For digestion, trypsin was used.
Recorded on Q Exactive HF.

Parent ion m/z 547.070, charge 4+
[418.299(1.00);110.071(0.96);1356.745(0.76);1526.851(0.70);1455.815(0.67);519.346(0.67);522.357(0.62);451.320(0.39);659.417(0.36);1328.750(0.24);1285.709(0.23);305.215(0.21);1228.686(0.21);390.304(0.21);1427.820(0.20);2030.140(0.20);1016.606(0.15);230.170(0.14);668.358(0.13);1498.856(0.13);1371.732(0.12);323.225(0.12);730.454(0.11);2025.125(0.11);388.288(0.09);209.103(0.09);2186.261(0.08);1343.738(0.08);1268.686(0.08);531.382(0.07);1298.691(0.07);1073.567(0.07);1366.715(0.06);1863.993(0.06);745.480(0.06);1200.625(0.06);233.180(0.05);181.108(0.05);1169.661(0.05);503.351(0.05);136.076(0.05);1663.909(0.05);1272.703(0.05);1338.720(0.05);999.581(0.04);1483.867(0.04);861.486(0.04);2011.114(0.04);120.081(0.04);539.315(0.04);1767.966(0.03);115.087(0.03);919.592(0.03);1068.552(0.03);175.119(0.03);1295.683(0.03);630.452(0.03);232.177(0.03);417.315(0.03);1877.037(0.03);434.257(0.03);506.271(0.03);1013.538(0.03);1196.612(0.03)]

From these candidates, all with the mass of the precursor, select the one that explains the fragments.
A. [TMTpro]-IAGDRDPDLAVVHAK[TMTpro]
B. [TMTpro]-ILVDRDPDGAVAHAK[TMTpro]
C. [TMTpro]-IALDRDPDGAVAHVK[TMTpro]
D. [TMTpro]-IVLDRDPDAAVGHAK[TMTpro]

The answer is B.

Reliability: near certain, 99%
Fragment assignments:
110.071: Imm-H
181.108: int. AH-CO
209.103: int. AH
305.215: tag ion
390.304: a1
418.299: b1
451.320: y1
522.357: y2
531.382: b2
630.452: b3
659.417: y3
730.454: y4
745.480: b4
999.581: b6-NH3
1016.606: b6
1169.661: y9
1228.686: b8
1268.686: b9-NH3
1285.709: b9
1328.750: a10
1356.745: b10
1427.820: a11
1455.815: b11
1498.856: a12
1526.851: b12
1663.909: b13
1767.966: y14